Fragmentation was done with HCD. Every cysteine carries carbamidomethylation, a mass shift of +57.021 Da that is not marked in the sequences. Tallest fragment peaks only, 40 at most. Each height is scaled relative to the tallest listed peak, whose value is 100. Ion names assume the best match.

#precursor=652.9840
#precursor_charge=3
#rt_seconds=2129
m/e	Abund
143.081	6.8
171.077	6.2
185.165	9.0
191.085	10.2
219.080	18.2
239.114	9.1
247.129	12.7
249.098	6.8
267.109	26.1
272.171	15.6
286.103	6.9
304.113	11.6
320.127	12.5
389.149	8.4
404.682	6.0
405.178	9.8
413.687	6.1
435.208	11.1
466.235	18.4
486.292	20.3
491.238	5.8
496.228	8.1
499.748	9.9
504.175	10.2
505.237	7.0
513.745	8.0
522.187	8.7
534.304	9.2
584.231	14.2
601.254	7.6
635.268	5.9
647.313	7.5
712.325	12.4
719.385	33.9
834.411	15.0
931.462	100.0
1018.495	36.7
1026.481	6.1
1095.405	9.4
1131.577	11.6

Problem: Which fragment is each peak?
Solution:
272.171: y2+
534.304: y4+
719.385: y6+
834.411: y7+
931.462: y8+
466.235: y8++
1018.495: y9+
1131.577: y10+
267.109: b2+
584.231: b5+
712.325: b6+
413.687: b7++
1026.481: b9+
513.745: b9++
249.098: b2-H2O+
404.682: b7-H2O++
405.178: b7-NH3++
505.237: b9-NH3++
239.114: a2+
647.313: precursor-NH3+++

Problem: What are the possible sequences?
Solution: HETTDKNLSPDGQYVPR
Match probability: 99%

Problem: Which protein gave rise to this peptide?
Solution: Anterior gradient protein 3 (AGR3, Q8TD06), residues 102 to 118.

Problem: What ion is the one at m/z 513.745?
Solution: The ion b9++ gives the peak at m/z 513.745; it corresponds to the first 9 residues (HETTDKNLS), charge 2+.